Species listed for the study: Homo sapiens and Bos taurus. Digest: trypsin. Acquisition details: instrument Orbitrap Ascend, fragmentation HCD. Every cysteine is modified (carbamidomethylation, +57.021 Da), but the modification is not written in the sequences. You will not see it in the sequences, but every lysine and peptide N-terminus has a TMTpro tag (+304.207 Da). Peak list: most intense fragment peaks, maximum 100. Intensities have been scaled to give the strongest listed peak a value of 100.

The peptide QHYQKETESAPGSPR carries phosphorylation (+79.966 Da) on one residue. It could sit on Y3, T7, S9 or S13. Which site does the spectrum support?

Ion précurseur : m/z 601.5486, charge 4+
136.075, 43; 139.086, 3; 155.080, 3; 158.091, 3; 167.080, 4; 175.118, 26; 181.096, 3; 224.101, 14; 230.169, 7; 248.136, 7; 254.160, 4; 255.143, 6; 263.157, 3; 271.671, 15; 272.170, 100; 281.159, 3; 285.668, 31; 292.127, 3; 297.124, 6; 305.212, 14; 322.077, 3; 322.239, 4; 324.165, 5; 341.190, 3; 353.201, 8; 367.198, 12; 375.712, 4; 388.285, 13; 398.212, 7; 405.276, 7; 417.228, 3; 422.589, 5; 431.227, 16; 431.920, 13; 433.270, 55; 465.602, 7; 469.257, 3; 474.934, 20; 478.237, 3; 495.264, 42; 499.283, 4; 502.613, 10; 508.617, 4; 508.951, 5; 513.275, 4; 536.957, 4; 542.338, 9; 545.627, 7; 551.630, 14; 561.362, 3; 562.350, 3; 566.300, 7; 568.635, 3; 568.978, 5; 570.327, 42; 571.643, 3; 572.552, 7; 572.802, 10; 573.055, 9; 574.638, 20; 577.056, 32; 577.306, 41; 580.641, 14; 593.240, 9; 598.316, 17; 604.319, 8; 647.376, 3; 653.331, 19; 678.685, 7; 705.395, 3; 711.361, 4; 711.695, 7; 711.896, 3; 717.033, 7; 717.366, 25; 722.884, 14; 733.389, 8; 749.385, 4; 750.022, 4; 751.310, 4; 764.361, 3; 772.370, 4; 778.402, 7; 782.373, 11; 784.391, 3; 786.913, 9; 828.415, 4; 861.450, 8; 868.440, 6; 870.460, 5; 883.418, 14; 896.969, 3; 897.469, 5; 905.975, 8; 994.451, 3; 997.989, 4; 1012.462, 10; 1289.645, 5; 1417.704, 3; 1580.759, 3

The site turns out to be S13: QHYQKETESAPGS(+79.97)PR. The modification must be on S13, not on S9, to fit b9+++ at 580.641, y5+ at 593.240 and b10+++ at 604.319. Judged by b8+++ at 551.630, b9+++ at 580.641 and y5+ at 593.240, the fit is to S13 and not to T7. With the modification on S13 there is a fit to b4++ at 431.227, b6+++ at 474.934 and b8+++ at 551.630; with it on Y3 there is not.

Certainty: confident
Matched peaks: 175.118: y1+ | 272.170: y2+ | 593.240: y5+ | 297.124: y5++ | 751.310: y7+ | 433.270: b1+ | 570.327: b2+ | 285.668: b2++ | 733.389: b3+ | 367.198: b3++ | 861.450: b4+ | 431.227: b4++ | 647.376: b5++ | 431.920: b5+++ | 711.896: b6++ | 474.934: b6+++ | 508.617: b7+++ | 551.630: b8+++ | 870.460: b9++ | 580.641: b9+++ | 905.975: b10++ | 604.319: b10+++ | 158.091: y1-NH3+ | 254.160: y2-H2O+ | 255.143: y2-NH3+ | 341.190: y3-H3PO4+ | 398.212: y4-H3PO4+ | 495.264: y5-H3PO4+ | 248.136: y5-H3PO4++ | 566.300: y6-H3PO4+ | 653.331: y7-H3PO4+ | 782.373: y8-H3PO4+ | 883.418: y9-H3PO4+ | 1012.462: y10-H3PO4+ | 722.884: y11-H3PO4++ | 786.913: y12-H3PO4++ | 868.440: y13-H3PO4++ | 896.969: b10-H2O++ | 897.469: b10-NH3++ | 405.276: a1+ | 542.338: a2+ | 705.395: a3+ | 577.056: p-H3PO4++++ | 155.080: int PG | 292.127: int YQ | 322.077: int PGS(+79.97) | 561.362: int QK | 562.350: int KE | 136.075: immonium Y | 305.212: whole tag | 508.951: b7+++ iso1 | 577.306: p-H3PO4++++ iso1